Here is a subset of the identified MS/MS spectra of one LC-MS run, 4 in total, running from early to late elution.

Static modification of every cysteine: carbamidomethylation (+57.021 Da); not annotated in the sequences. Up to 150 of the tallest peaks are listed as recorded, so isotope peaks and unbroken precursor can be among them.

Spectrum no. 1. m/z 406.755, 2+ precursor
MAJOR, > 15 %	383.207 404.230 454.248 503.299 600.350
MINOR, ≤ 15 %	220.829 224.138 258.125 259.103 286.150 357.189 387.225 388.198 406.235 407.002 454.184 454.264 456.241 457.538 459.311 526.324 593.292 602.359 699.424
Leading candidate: IVPVWAK - 98%
Modified residues: none; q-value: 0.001; Taxon: Caulobacter vibrioides
Matched peaks: 404.230 -> y3; 503.299 -> y4; 600.350 -> y5; 699.424 -> y6; 258.125 -> int WA; 357.189 -> int VWA; 383.207 -> int PVW; 454.248 -> int PVWA

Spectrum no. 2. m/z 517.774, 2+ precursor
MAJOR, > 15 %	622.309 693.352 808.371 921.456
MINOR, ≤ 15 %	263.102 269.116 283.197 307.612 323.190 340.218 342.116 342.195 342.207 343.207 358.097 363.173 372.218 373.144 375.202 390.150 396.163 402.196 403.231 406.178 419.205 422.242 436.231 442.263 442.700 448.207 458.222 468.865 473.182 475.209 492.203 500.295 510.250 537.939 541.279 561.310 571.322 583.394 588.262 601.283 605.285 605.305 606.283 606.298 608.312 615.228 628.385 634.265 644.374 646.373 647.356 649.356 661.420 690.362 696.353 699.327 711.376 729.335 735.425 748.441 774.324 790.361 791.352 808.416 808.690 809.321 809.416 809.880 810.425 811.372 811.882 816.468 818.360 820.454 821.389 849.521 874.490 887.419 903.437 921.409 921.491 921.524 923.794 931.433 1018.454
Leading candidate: ILDAWNFR - 99%
Modified residues: none; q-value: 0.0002; Taxon: Caulobacter vibrioides
Matched peaks: 436.231 -> y3; 622.309 -> y4; 693.352 -> y5; 808.371 -> y6; 921.456 -> y7; 342.207 -> b3; 419.205 -> y3-NH3; 605.285 -> y4-NH3; 790.361 -> y6-H2O; 791.352 -> y6-NH3; 903.437 -> y7-H2O; 606.283 -> y4-NH3 M+1

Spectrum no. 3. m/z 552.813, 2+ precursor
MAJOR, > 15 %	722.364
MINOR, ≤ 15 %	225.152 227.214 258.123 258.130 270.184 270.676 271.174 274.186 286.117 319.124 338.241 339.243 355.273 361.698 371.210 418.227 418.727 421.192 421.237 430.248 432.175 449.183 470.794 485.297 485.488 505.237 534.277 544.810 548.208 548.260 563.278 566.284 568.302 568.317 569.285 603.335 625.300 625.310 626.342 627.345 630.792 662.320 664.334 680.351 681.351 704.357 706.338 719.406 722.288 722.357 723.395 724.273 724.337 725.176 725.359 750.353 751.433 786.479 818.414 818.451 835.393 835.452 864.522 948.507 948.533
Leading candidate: GVLLPGMYVR - 90%
Modified residues: none; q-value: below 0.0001; Taxon: Caulobacter vibrioides
Matched peaks: 274.186 -> y2; 625.310 -> y5; 722.364 -> y6; 835.452 -> y7; 418.227 -> y7++; 948.533 -> y8; 270.184 -> b3; 818.414 -> y7-NH3; 449.183 -> int PGMY

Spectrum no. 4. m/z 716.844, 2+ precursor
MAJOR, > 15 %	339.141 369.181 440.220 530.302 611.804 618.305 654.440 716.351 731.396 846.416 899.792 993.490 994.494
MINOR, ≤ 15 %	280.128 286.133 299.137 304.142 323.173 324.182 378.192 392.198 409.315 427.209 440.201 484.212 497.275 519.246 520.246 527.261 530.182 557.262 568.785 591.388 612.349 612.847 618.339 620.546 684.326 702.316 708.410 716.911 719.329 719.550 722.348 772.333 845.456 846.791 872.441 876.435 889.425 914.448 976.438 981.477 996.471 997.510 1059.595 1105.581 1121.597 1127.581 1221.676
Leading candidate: [-17.0265]-QVSAAFDIVGDAEK - 90%
Modified residues: cyclisation to pyroglutamate on the N-terminus; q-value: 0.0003; Taxon: Caulobacter vibrioides
Matched peaks: 519.246 -> y5; 618.305 -> y6; 731.396 -> y7; 846.416 -> y8; 993.490 -> y9; 611.804 -> y12++; 369.181 -> b4; 440.220 -> b5; 702.316 -> b7; 914.448 -> b9; 280.128 -> b3-H2O; 994.494 -> y9 M+1

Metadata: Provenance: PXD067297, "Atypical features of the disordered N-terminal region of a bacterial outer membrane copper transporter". The sample under study is from Caulobacter vibrioides NA1000. The sample: strain: NA1000; medium: PYE. Protease for the digest: trypsin. These spectra were measured on timsTOF Pro.